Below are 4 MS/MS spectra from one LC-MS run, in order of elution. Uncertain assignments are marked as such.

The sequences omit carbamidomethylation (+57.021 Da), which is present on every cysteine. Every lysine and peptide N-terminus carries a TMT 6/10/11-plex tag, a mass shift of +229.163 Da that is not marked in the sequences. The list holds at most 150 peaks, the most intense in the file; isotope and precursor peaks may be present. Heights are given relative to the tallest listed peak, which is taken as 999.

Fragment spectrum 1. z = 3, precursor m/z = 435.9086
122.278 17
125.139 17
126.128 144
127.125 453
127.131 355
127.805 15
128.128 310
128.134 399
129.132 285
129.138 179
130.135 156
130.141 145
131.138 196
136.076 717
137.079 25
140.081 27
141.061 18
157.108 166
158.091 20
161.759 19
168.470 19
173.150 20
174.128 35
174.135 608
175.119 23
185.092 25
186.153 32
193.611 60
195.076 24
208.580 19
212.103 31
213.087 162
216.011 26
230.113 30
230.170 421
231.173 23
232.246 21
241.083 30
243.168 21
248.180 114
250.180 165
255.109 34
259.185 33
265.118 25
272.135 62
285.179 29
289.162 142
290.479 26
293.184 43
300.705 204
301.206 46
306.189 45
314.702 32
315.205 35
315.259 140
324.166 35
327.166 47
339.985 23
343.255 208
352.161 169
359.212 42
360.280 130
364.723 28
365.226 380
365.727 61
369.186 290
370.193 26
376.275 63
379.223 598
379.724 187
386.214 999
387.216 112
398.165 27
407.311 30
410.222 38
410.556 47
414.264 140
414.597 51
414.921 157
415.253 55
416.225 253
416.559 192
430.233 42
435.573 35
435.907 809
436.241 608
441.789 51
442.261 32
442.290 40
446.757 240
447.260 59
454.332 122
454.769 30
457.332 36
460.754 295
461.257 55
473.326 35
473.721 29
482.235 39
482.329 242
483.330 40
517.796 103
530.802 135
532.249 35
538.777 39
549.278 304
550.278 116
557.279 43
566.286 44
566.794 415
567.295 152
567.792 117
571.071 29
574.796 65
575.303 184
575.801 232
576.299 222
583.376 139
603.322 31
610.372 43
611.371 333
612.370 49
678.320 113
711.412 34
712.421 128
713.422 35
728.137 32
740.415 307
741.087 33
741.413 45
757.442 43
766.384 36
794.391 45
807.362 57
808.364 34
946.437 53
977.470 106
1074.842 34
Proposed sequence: no peptide assigned

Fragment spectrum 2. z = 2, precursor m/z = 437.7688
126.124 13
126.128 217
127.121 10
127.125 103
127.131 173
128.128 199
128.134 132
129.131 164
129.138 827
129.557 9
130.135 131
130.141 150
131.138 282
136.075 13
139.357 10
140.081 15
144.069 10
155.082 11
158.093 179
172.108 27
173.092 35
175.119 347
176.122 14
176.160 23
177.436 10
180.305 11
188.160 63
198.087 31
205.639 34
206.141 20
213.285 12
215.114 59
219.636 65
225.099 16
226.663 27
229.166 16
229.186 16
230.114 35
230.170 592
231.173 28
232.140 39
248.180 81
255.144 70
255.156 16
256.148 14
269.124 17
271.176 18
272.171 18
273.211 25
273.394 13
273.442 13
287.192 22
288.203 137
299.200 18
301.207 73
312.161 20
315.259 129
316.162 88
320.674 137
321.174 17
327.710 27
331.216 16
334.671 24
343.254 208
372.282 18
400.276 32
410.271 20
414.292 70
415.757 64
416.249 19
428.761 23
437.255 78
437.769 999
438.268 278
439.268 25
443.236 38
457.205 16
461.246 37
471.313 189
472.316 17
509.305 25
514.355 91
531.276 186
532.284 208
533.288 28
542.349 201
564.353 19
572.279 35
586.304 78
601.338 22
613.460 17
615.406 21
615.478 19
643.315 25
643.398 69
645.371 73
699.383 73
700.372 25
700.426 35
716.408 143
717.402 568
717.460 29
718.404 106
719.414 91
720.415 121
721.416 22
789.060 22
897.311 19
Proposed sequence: LAGATGR - likely
Ions assigned: 175.119 = y1+, 232.140 = y2+, 461.246 = y5+, 532.284 = y6+, 343.254 = b1+, 414.292 = b2+, 471.313 = b3+, 542.349 = b4+, 643.398 = b5+, 158.093 = y1-NH3+, 215.114 = y2-NH3+, 316.162 = y3-NH3+, 443.236 = y5-H2O+, 315.259 = a1+, 514.355 = a4+, 615.406 = a5+, 428.761 = parent-H2O++, 437.769 = parent++, 230.114 = internal GAT, 230.170 = tag ion, 126.124 = tag reporter, 126.128 = tag reporter, 127.121 = tag reporter, 127.125 = tag reporter, 127.131 = tag reporter, 128.128 = tag reporter, 128.134 = tag reporter, 129.131 = tag reporter, 129.138 = tag reporter, 130.135 = tag reporter, 130.141 = tag reporter, 131.138 = tag reporter, 176.122 = y1+ isotope, 231.173 = tag ion isotope, 438.268 = parent++ isotope, 472.316 = b3+ isotope, 533.288 = y6+ isotope

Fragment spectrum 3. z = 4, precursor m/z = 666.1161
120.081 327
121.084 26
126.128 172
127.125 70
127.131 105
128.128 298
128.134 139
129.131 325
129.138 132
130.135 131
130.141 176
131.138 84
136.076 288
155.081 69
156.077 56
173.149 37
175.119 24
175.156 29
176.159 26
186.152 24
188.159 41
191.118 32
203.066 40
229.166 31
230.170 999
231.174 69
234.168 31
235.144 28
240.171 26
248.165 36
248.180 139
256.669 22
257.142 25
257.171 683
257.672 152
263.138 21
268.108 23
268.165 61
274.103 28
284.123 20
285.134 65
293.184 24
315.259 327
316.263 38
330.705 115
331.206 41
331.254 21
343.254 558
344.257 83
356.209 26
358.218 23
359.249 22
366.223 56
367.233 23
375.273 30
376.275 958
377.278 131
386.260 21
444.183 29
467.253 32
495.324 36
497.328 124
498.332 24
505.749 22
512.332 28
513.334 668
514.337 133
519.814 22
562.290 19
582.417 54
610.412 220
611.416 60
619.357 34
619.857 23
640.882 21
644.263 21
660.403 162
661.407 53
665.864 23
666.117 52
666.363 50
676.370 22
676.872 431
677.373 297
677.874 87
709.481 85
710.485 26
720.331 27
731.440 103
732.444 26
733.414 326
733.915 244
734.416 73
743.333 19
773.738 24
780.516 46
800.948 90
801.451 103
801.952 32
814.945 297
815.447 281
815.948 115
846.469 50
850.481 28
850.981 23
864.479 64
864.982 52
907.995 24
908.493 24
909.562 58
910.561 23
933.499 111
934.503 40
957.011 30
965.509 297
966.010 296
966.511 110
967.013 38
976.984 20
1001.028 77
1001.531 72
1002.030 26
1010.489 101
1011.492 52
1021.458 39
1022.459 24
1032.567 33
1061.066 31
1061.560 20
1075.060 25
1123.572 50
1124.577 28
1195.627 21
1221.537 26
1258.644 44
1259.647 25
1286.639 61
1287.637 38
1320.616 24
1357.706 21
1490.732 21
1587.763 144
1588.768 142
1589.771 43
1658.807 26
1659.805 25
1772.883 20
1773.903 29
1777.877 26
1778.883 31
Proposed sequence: unassigned

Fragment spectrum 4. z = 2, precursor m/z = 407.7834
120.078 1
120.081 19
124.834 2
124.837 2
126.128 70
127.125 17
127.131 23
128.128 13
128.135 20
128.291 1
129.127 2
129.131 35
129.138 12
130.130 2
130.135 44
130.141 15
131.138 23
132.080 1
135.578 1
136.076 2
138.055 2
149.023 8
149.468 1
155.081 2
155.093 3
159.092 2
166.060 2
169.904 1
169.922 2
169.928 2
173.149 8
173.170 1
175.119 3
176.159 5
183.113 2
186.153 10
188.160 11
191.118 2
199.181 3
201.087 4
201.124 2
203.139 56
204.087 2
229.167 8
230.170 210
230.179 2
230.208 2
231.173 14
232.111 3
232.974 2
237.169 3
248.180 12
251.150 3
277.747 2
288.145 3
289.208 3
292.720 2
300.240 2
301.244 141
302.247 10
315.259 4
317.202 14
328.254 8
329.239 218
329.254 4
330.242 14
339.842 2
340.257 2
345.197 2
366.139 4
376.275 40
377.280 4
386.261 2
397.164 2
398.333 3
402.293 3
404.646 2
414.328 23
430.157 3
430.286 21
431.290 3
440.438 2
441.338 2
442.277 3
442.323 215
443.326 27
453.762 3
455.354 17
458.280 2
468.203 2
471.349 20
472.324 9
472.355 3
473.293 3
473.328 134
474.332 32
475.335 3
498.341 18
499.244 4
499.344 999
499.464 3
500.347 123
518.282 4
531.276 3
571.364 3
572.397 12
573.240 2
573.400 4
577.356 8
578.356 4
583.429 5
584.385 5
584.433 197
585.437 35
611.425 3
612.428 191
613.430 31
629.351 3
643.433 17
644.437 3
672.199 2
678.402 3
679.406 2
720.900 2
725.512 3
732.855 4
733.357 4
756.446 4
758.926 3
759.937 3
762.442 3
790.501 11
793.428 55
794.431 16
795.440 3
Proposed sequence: no confident match

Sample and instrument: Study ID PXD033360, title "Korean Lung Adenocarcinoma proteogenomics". Biological source: Homo sapiens. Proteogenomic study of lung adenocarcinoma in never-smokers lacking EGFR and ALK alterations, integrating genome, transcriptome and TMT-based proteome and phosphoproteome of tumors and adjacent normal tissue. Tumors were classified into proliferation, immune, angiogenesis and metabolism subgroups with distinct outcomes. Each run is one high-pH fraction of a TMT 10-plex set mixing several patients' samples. Conditions of this sample: material: lung tissue; clinical group: never-smoker lung adenocarcinoma without EGFR or ALK alteration; extract: tryptic peptides, high-pH reversed-phase fraction, global proteome; fraction: 1. Protease: trypsin. The fragmentation method was HCD, and the measurements were made on Q Exactive.